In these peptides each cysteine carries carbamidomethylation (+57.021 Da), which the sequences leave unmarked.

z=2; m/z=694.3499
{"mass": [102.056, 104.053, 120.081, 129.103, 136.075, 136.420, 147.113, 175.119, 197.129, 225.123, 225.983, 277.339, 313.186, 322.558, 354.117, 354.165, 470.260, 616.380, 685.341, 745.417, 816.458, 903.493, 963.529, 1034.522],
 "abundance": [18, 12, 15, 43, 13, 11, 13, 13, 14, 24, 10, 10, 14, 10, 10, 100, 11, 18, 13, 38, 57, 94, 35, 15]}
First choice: (-17.03)-QLEMSAEAERLK
Reliability: 0.99
Other possibilities: -
Mods: cyclisation to pyroglutamate on the N-terminus; Chemical formula: C58H98N16O21S; Precursor mass error: +2.8 ppm; Cleavages seen: 7 of 11; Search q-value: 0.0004
Identified fragments: y1 at 147.113, y5 at 616.380, y6 at 745.417, y7 at 816.458, y8 at 903.493, y9 at 1034.522, b2 at 225.123, b3 at 354.165, y1-H2O at 129.103, a2 at 197.129, precursor-H2O^2+ at 685.341, imm E at 102.056, imm M at 104.053

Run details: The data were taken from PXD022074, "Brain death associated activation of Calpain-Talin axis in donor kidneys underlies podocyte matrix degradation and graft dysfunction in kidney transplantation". Sampled organism(s): Homo sapiens. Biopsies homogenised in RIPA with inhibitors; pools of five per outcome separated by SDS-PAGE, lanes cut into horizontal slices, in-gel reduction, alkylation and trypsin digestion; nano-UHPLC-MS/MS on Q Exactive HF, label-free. Conditions of this sample: run type: fraction series; material: kidney cortex biopsy, pooled; fraction: gel slice 01. Enzyme used for proteolysis: trypsin. The spectra were recorded on Q Exactive HF.